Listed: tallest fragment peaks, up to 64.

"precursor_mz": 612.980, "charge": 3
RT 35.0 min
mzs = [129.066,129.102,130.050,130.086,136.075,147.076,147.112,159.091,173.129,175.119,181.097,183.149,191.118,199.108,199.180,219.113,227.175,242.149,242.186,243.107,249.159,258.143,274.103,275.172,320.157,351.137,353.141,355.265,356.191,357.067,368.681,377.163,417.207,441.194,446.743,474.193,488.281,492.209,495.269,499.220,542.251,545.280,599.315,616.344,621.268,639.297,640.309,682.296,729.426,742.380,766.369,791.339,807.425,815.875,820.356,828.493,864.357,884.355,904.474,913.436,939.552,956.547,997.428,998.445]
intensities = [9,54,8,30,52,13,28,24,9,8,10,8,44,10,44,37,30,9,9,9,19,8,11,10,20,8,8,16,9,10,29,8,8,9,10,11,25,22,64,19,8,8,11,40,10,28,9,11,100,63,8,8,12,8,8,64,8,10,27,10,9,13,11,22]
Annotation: 129.10 (y(1)-H2O), 130.09 (y(1)-NH3), 147.11 (y(1)), 191.12 (a(2)), 219.11 (b(2)), 258.14 (y(2)-NH3), 274.10 (int TGD), 275.17 (y(2)), 320.16 (b(3)), 356.19 (int QQV), 474.19 (b(5)-H2O), 488.28 (y(4)), 492.21 (b(5)), 599.32 (y(5)-NH3), 616.34 (y(5)), 621.27 (b(6)-H2O), 729.43 (y(6)), 828.49 (y(7)), 864.36 (b(8)-NH3), 956.55 (y(8))
Candidate sequences:
#1 FATGDFNQQVLQNVQK | 99%
Modifications: none | Formula: C81H125N23O26 | Cleavages seen: 10 of 15 | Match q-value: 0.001 | Order taken from the database: F1-A2, G4-D5, F6-Q8, N13-V14

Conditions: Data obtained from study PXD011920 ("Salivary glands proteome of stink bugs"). Protein cleavage by trypsin. Data were collected on Q Exactive Plus.